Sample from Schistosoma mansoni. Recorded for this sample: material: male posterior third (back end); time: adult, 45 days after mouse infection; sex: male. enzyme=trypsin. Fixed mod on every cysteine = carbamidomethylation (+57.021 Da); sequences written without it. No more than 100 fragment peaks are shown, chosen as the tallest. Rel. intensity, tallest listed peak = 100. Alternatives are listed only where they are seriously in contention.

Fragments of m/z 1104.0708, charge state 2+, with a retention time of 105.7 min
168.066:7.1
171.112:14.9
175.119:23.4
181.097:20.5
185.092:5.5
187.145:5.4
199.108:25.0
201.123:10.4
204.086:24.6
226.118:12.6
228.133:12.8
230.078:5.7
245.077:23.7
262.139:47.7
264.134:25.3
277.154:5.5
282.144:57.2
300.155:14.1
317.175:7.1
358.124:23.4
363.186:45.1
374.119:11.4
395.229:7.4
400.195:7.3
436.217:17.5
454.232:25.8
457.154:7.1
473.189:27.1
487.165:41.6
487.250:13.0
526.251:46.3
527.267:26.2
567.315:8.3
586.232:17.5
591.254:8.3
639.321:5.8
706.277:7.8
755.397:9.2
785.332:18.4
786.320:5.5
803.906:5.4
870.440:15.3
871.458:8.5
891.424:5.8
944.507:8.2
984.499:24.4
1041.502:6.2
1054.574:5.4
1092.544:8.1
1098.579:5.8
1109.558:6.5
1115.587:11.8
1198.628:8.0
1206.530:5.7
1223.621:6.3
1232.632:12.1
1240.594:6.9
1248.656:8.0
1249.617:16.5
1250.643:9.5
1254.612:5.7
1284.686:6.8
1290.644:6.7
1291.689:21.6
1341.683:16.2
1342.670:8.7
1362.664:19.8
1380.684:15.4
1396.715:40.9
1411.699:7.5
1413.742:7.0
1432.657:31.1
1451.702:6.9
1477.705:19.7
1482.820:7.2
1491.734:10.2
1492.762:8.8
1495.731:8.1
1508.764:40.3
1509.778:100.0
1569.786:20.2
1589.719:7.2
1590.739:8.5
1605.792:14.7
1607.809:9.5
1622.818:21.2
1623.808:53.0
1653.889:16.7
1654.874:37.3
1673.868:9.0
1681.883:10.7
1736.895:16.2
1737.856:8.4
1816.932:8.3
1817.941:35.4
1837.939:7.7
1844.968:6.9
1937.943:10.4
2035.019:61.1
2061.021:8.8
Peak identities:
2035.02: y17
282.14: internal TPT-H2O
262.14: y2
526.25: y4
363.19: y3
1508.76: y12
454.23: b5-H2O
1622.82: y13
1653.89: a15
1341.68: b12
1605.79: y13-NH3
300.16: internal TPT
1115.59: b10
1681.88: b15
1491.73: y12-NH3
2061.02: b18
567.32: b6-H2O
1092.54: y9
1248.66: y10
1411.70: y11
1844.97: b16
1098.58: b10-NH3
Possible sequences:
- ATPTTINPYRPELNIYTDK, high, 99%
Molecular formula: C99H155N25O32
Matched intensity: 29%
Backbone bonds with an ion: 11 of 18
Taxon: Schistosoma mansoni
Neutral mass: 2206.127 Da
Residues the ladder does not order: A1-T2, P3-I6, P11-E12, L13-I15